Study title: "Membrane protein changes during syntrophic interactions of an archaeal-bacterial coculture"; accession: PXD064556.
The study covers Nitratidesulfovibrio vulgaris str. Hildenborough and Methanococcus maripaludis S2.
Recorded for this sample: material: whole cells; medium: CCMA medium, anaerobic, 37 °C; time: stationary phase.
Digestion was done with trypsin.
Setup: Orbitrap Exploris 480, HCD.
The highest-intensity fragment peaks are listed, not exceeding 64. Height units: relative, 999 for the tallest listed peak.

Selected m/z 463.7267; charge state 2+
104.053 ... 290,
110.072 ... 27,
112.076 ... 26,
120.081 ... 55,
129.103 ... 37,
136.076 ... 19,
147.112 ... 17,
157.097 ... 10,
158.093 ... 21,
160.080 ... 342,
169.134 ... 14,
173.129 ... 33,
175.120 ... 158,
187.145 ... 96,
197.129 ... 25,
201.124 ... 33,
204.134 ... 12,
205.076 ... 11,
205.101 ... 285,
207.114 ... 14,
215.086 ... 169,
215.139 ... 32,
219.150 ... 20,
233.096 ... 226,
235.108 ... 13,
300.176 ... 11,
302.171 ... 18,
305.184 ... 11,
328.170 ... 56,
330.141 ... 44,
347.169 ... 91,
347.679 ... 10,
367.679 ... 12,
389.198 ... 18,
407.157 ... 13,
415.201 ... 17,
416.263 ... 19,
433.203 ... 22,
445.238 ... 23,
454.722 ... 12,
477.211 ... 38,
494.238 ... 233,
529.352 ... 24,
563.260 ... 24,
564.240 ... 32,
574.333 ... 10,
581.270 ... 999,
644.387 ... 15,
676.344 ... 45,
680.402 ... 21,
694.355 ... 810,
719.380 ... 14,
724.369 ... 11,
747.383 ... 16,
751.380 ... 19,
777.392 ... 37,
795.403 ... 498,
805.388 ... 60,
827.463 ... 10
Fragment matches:
175.12 y1
347.17 y3
494.24 y4
581.27 y5
694.36 y6
347.68 y6^2
795.40 y7
233.10 b2
158.09 y1-17
330.14 y3-17
477.21 y4-17
563.26 y5-18
564.24 y5-17
676.34 y6-18
777.39 y7-18
389.20 y7-18^2
215.09 b2-18
328.17 b3-18
415.20 b4-18
205.10 a2
454.72 parent-18^2
173.13 int IS-28
187.15 int TI-28
197.13 int TI-18
201.12 int IS
207.11 int SF-28
215.14 int TI
235.11 int SF
302.17 int TIS
407.16 int SFGD
104.05 imm(M)
120.08 imm(F)
Suggested sequence: MTISFGDR
ID confidence: 99%
Modifications: none | Calculated mass: 925.4328 Da | Precursor mass error: +6.6 ppm | Intensity explained: 84% | Bond coverage: 6 of 7 | Protein match: Phosphoribosylaminoimidazolecarboxamide formyltransferase, putative (DVU_3206, Q726E7) | Organism: Nitratidesulfovibrio vulgaris | Measured neutral mass: 925.439 Da | Stretches of unproven order: G6-D7